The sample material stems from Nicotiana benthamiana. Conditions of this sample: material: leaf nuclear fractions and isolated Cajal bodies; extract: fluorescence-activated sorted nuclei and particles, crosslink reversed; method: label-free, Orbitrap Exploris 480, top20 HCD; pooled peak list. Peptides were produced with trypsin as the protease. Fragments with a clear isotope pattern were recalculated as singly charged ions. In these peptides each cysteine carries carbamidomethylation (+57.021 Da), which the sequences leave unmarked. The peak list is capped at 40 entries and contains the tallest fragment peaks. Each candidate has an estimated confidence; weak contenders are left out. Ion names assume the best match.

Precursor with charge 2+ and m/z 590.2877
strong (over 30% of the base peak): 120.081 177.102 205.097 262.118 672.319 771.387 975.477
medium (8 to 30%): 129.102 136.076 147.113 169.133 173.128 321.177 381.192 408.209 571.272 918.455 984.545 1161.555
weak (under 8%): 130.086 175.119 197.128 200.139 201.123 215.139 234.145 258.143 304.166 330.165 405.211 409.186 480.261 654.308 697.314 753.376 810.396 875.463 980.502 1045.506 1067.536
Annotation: 147.113 (y(1) +K), 234.145 (y(2) +S), 321.177 (y(3) +S), 408.209 (y(4) +S), 571.272 (y(5) +Y), 672.319 (y(6) +T), 771.387 (y(7) +V), 918.455 (y(8) +F), 975.477 (y(9) +G), 205.097 (b(2) +GF), 262.118 (b(3) +G), 409.186 (b(4) +F), 129.102 (y(1)-18), 130.086 (y(1)-17), 654.308 (y(6)-18), 753.376 (y(7)-18), 177.102 (a(2)), 381.192 (a(4)), 173.128 (internal-VT-28), 201.123 (internal-VT), 304.166 (internal-GFV), 405.211 (internal-GFVT), 120.081 (F immonium), 136.076 (Y immonium)
Peptide candidates:
1. GFGFVTYSSSK | confident
Calculated mass: 1178.5608 Da | Error: +0.0 ppm | Bond coverage: 9 of 10